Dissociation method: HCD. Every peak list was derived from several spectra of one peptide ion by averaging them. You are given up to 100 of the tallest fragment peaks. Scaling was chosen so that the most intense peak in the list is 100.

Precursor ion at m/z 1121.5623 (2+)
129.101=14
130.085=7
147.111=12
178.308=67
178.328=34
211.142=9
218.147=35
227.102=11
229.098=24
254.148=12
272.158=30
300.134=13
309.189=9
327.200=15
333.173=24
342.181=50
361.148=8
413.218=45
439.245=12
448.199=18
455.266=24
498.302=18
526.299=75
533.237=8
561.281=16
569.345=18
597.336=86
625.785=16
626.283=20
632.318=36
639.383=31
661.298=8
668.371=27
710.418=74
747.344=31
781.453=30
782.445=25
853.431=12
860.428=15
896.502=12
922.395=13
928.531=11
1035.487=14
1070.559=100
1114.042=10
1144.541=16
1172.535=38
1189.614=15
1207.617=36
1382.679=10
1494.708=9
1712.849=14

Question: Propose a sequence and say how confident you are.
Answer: LGTMQGGYNIHPLIDALDDAK, probability 99%

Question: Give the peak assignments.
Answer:
129.101	y1-18
130.085	y1-17
147.111	y1
218.147	y2
254.148	b3-18
272.158	b3
333.173	y3
361.148	TMQ internal
439.245	PLID internal
448.199	y4
561.281	y5
632.318	y6
747.344	y7
860.428	y8
922.395	b9
1035.487	b10
1070.559	y10
1144.541	a11
1172.535	b11
1189.614	y11-18
1207.617	y11
1382.679	b13

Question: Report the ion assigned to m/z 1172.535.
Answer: The ion observed at m/z 1172.535 is b11. It represents the first 11 residues (LGTMQGGYNIH), charge 1+.